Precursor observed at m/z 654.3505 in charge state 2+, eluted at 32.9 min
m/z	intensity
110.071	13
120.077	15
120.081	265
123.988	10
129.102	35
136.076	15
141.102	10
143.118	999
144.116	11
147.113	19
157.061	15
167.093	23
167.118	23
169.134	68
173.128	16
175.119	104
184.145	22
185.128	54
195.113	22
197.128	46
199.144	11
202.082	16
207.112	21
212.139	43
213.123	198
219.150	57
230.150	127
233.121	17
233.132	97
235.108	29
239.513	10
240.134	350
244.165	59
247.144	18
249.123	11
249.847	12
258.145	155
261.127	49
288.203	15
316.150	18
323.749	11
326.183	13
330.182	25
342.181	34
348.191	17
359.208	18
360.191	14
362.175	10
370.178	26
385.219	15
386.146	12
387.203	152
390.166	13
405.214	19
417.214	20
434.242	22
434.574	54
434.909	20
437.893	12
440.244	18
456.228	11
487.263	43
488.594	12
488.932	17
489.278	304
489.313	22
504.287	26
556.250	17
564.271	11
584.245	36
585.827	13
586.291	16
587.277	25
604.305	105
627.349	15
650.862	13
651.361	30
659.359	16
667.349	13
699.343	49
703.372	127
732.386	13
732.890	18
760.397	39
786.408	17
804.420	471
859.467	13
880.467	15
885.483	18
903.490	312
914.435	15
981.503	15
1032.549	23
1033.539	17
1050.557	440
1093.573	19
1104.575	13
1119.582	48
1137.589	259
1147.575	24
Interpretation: [Carbamidomethyl]-LSFVTVDSNLR (confidence 80%)
Precursor neutral mass: 1306.686 Da
Assigned peaks:
immonium F: 120.081
a(1): 143.118
y(1): 175.119
SN internal: 202.082
SF-CO internal: 207.112
FV-CO internal: 219.150
a(2): 230.150
SF internal: 235.108
b(2)-H2O: 240.134
FV internal: 247.144
b(2): 258.145
y(2): 288.203
TVD internal: 316.150
FVT-H2O internal: 330.182
FVT internal: 348.191
y(3)-NH3: 385.219
b(3)-H2O: 387.203
b(3): 405.214
y(4): 489.278
y(5)-H2O: 586.291
y(5)-NH3: 587.277
y(5): 604.305
y(6): 703.372
y(7)-H2O: 786.408
y(7): 804.420
y(8)-H2O: 885.483
y(8): 903.490
y(9)-H2O: 1032.549
y(9)-NH3: 1033.539
y(9): 1050.557
y(10)-H2O: 1119.582
y(10): 1137.589

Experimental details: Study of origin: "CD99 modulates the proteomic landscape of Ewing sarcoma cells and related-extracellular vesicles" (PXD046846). The sample derives from Homo sapiens. Sample details: strain: TC-71; material: extracellular vesicles from cell culture medium; health: Ewing sarcoma; medium: IMDM with 10% vesicle-depleted fetal bovine serum; time: 24 h conditioning; extract: RIPA lysate, tryptic digest. The protein sample was treated with trypsin for digestion. The spectra were recorded on Q Exactive.